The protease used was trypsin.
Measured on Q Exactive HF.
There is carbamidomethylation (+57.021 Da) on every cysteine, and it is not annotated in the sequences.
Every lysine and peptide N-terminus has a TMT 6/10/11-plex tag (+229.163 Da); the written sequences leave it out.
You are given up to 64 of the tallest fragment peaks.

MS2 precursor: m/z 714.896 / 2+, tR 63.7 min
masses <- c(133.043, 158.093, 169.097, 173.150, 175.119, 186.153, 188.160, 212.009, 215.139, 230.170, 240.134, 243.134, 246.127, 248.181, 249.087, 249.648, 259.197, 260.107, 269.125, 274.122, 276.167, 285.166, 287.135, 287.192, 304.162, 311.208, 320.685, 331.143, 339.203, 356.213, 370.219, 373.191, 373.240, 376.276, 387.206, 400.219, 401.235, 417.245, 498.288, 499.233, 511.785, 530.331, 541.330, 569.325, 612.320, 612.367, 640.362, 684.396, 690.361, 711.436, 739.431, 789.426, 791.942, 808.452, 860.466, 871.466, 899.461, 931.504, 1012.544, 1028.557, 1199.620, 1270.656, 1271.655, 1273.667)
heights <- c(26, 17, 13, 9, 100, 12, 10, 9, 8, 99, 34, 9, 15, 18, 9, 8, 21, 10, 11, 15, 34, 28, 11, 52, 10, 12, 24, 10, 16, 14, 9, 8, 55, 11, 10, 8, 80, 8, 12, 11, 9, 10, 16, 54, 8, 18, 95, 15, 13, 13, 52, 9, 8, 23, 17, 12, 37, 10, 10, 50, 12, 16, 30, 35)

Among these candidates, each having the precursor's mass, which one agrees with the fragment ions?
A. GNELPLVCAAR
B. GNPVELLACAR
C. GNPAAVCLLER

C
Compare the matched b and y ions: 4 for A, 6 for B and 17 for C.

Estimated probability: 0.99
Fragment assignments:
y1	175.119
y2	304.162
y3	417.245
y4	530.331
y5	690.361
y6	789.426
y7	860.466
y8	931.504
y9	1028.557
b1	287.192
b2	401.235
b3	498.288
b4	569.325
b5	640.362
b6	739.431
b7	899.461
b8	1012.544
y1-NH3	158.093
y2-NH3	287.135
y3-NH3	400.219
a1	259.197
a2	373.240
a4	541.330
a5	612.367
a6	711.436
a7	871.466
PA internal	169.097
LE-CO internal	215.139
PAA internal	240.134
LE internal	243.134
CL-CO internal	246.127
VC internal	260.107
CL internal	274.122
AVC internal	331.143
PAAV internal	339.203
VCL internal	373.191
CLL internal	387.206
PAAVC internal	499.233
PAAVCL internal	612.320
C(cam) immonium	133.043
intact tag	230.170